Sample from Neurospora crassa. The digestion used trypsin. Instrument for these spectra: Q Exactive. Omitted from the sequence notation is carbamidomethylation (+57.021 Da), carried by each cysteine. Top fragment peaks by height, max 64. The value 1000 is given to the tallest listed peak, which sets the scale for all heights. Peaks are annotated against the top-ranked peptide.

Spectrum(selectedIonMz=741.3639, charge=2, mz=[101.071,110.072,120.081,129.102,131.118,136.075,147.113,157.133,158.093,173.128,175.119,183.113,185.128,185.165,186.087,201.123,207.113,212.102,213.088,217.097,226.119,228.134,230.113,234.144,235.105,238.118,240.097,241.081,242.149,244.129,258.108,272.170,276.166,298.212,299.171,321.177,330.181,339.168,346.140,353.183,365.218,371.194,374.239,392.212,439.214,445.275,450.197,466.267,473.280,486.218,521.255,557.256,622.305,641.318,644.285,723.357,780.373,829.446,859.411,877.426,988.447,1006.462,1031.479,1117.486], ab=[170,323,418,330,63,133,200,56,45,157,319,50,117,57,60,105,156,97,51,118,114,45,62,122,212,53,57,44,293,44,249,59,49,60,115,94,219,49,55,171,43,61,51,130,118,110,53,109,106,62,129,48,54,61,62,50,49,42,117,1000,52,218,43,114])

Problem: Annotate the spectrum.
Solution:
- 147.113: y1
- 234.144: y2
- 321.177: y3
- 392.212: y4
- 521.255: y5
- 622.305: y6
- 780.373: y8
- 877.426: y9
- 439.214: y9(2+)
- 1006.462: y10
- 235.105: b2
- 129.102: y1-H2O
- 859.411: y9-H2O
- 988.447: y10-H2O
- 1117.486: y11-NH3
- 217.097: b2-H2O
- 330.181: b3-H2O
- 207.113: a2
- 173.128: internal-SI-CO
- 183.113: internal-SI-H2O
- 201.123: internal-SI
- 230.113: internal-QE-CO
- 240.097: internal-QE-H2O
- 242.149: internal-IQ
- 258.108: internal-QE
- 353.183: internal-IQE-H2O
- 371.194: internal-IQE
- 486.218: internal-PSATE
- 557.256: internal-PSATEA
- 101.071: Q immonium
- 120.081: F immonium

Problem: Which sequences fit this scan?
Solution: FSIQEPSATEASSK 0.99

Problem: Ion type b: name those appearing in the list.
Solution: b2.

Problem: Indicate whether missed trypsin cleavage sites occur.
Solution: No, none.

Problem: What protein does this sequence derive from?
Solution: Aminotransferase (NCU03500, F5HES1), residues 32 to 45.